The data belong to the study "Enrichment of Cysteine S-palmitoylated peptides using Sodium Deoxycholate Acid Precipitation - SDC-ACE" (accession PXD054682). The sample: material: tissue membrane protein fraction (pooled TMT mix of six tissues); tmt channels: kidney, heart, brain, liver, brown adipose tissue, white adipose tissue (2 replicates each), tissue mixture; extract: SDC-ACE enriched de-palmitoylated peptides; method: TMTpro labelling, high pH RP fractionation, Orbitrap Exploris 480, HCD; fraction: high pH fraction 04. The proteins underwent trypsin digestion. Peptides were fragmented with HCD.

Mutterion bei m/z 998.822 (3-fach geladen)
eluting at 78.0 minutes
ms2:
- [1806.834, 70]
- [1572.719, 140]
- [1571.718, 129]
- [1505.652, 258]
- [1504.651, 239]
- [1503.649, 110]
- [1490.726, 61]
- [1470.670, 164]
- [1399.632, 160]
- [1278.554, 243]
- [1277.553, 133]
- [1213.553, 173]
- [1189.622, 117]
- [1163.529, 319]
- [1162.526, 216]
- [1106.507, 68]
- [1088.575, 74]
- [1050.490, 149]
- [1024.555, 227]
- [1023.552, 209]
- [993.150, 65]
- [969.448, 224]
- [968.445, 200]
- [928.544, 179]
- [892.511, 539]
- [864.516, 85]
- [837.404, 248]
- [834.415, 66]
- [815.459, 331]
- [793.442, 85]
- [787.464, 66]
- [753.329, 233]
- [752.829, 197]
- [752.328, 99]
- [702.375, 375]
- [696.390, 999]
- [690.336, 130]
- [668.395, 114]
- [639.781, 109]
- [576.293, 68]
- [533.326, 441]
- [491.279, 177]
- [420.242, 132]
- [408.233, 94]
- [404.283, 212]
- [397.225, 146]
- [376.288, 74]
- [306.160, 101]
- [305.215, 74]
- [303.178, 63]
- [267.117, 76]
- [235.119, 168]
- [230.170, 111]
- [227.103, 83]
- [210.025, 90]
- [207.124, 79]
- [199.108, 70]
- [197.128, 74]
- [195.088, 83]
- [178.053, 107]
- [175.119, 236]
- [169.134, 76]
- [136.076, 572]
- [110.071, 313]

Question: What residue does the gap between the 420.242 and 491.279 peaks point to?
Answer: Delta = 71.037; match: alanine (A) (residue mass 71.037).

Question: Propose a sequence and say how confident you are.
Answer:
1. [TMTpro]-DAPNLIC[Carbamidomethyl]TPHTAWYSEQASLEMR 0.99

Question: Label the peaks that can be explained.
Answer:
m/z 110.071: imm H
m/z 136.076: imm Y
m/z 175.119: y1
m/z 305.215: cleaved tag
m/z 306.160: y2
m/z 420.242: b1
m/z 491.279: b2
m/z 702.375: b4
m/z 787.464: a5
m/z 815.459: b5
m/z 834.415: y7
m/z 928.544: b6
m/z 993.150: precursor-NH3 3+
m/z 1050.490: y9
m/z 1088.575: b7
m/z 1189.622: b8
m/z 1213.553: y10
m/z 1399.632: y11
m/z 1470.670: y12
m/z 1571.718: y13
m/z 1572.719: y13 13C

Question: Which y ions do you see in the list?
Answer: y1, y2, y7, y9, y10, y11, y12 and y13.

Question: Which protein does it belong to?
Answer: C-terminal-binding protein 2 (Ctbp2, P56546, Mus musculus), residues 312 to 334.